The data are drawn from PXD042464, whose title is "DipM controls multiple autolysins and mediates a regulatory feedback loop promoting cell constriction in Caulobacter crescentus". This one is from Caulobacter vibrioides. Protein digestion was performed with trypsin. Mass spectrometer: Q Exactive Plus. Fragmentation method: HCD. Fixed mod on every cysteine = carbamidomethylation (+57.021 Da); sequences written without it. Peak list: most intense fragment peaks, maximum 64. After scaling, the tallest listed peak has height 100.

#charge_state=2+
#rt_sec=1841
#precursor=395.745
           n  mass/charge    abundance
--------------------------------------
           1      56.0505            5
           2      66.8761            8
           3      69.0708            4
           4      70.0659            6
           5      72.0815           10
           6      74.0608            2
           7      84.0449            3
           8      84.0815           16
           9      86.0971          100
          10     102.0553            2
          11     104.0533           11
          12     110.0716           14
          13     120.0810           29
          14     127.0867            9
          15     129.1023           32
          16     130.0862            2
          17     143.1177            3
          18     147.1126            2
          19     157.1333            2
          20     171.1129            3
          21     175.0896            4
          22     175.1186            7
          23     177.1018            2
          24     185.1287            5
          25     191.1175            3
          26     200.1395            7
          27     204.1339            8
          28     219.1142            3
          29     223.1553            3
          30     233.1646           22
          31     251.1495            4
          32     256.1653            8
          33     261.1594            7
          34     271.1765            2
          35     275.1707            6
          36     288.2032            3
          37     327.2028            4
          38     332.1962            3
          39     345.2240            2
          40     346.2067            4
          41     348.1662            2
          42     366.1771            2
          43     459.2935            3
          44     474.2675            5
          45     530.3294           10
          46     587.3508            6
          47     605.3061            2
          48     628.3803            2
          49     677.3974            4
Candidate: IFALAAKG (99%)
PTMs: none; Theoretical neutral mass: 789.4749 Da; Intensity explained: 62%; Cleavages seen: 6 of 7; Observed mass: 789.475 Da
Annotation: 204.1339 = y_2, 275.1707 = y_3, 346.2067 = y_4, 459.2935 = y_5, 530.3294 = y_6, 677.3974 = y_7, 261.1594 = b_2, 332.1962 = b_3, 587.3508 = b_6, 233.1646 = a_2, 157.1333 = int. AL-28, 185.1287 = int. AL, 191.1175 = int. FA-28, 200.1395 = int. AK, 219.1142 = int. FA, 256.1653 = int. ALA, 271.1765 = int. AAK, 327.2028 = int. ALAA, 84.0815 = imm K-17, 86.0971 = imm L/I, 120.0810 = imm F